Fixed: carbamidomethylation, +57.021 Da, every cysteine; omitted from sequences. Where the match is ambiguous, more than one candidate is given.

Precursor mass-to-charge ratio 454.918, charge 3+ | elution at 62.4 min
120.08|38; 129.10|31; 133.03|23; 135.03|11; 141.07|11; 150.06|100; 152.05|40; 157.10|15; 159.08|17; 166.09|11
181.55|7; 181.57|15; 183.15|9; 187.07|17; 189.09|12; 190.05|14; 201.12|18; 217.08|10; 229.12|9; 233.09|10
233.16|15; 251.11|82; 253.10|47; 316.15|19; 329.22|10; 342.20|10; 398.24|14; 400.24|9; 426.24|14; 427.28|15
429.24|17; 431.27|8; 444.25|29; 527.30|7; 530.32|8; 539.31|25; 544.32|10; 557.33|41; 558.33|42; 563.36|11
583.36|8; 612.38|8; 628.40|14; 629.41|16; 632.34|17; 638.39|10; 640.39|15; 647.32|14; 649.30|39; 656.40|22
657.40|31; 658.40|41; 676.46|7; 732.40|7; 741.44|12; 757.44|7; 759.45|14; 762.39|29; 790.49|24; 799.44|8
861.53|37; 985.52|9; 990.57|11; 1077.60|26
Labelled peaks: 166.09 [y1 +F], 563.36 [y4 +RKL], 676.46 [y5 +I], 790.49 [y6 +N], 861.53 [y7 +A], 431.27 [y7^2], 990.57 [y8 +E], 1077.60 [y9 +S], 539.31 [y9^2], 632.34 [y11^2 +GE], 157.10 [b2 +VG], 129.10 [a2], 120.08 [immonium F]
Peptide matches:
- VGESEANIRKLF [0.99]
Modifications: none
Elemental formula: C60H99N17O19
Monoisotopic mass: 1361.7303 Da
Intensity explained: 20%
Cleavages seen: 9 of 11
Protein's organism: Homo sapiens
Observed mass: 1361.732 Da
Residues the ladder does not order: R9-L11

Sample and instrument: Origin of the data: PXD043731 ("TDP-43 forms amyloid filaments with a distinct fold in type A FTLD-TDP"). The sample derives from Homo sapiens. Sarkosyl-insoluble, pronase-treated TDP-43 filaments dissolved in HFIP, reduced, alkylated, chymotrypsin-digested, STAGE-tip fractionated; nanoLC C18 (HSS T3) on Orbitrap Eclipse, DDA HCD MS2. Protein digestion was performed with chymotrypsin. Acquisition details: instrument Orbitrap Eclipse, fragmentation HCD.